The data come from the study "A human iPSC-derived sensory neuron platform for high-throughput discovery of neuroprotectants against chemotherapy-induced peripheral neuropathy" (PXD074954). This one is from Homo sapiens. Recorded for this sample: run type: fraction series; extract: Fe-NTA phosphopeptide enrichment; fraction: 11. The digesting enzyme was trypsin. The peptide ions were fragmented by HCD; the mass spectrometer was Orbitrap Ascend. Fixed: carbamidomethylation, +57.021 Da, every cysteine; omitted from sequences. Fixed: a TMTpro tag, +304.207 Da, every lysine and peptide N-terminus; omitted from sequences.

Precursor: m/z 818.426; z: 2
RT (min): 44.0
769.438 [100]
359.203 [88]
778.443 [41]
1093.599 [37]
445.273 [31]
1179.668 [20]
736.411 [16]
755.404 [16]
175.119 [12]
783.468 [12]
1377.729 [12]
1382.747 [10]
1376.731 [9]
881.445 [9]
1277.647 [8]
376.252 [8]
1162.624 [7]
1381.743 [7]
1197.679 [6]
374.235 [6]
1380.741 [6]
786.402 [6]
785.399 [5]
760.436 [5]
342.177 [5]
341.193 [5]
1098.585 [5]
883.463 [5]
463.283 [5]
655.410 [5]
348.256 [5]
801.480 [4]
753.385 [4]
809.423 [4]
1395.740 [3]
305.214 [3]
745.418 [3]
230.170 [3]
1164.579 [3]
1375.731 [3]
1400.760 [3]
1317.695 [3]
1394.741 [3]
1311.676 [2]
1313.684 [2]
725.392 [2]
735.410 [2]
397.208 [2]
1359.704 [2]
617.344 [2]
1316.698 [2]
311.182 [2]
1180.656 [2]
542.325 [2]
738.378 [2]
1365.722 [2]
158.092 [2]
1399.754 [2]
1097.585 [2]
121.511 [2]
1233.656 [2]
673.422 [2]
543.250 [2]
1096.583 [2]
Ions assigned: y1 +R (175.12), y3 +PS (359.20), y7 (755.40), y8 +Q (883.46), y10 +PI (1093.60), b1 +A (376.25), b2 +S(+79.97) (543.25), b4 +PI (753.39), b5 +Q (881.45), b8 +PAL (1162.62), b9 +D (1277.65), y1-NH3 (158.09), y3-H2O (341.19), y3-NH3 (342.18), y7-NH3 (738.38), b2-H3PO4 (445.27), b3-H3PO4 (542.33), b4-H3PO4 (655.41), b5-H3PO4 (783.47), b9-H3PO4 (1179.67), a1 (348.26), a4 (725.39), parent-H3PO4++ (769.44), parent-H2O++ (809.42), PALD internal (397.21), tag ion (305.21)
Proposed sequence: AS(+79.97)PIQPALDPSR
Match confidence: 99%
Modifications: phosphorylation on S2
Formula: C62[13C]7H116N17[15N]2O24P
Cleavages seen: 7 of 11
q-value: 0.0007
From protein: Sphingosine 1-phosphate receptor 3 (S1PR3, Q99500)
Organism: Homo sapiens
Neutral mass: 1634.837 Da
Stretches of unproven order: P3-I4, P6-L8, P10-S11